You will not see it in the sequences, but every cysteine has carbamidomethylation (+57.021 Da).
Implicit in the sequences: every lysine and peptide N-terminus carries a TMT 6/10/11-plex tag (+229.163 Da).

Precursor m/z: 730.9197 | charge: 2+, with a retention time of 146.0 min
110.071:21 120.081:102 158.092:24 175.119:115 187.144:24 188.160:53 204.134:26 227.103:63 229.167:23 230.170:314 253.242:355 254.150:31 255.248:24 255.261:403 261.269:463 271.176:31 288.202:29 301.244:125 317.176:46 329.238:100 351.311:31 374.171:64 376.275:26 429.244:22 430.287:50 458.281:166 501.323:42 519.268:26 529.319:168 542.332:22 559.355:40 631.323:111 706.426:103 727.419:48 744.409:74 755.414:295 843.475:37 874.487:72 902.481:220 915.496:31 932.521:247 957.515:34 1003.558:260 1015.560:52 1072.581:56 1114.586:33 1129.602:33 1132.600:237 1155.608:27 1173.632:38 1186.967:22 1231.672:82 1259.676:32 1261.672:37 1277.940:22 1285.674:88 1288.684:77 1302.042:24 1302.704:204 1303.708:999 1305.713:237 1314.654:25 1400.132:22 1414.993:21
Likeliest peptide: VEAPEFLGTIR [0.99]
Formula: C64[13C]4H110N15[15N]O19
Theoretical neutral mass: 1459.8238 Da
Precursor error: +0.7 ppm
Matched intensity: 45%
Bond coverage: 9 of 10
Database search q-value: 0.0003
Neutral mass: 1459.825 Da
Stretches of unproven order: P4-E5
Matched peaks: 175.119: y1; 288.202: y2; 559.355: y5; 706.426: y6; 932.521: y8; 1003.558: y9; 1132.600: y10; 329.238: b1; 458.281: b2; 529.319: b3; 755.414: b5; 902.481: b6; 1015.560: b7; 1072.581: b8; 1173.632: b9; 158.092: y1-17; 271.176: y2-17; 429.244: y4-17; 542.332: y5-17; 915.496: y8-17; 1114.586: y10-18; 301.244: a1; 430.287: a2; 501.323: a3; 727.419: a5; 874.487: a6; 374.171: internal PEF; 120.081: Imm-F; 230.170: cleaved tag

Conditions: The origin of the sample is Mytilus galloprovincialis. The sample: run type: fraction series; material: gills; mixed conditions: control, solvent control (acetone) and TDCPP 10 µg/L at 7 and 28 days; extract: high pH reversed-phase peptide fraction; fraction: fraction 4. Cleaved with trypsin. Spectra from LTQ Orbitrap Elite.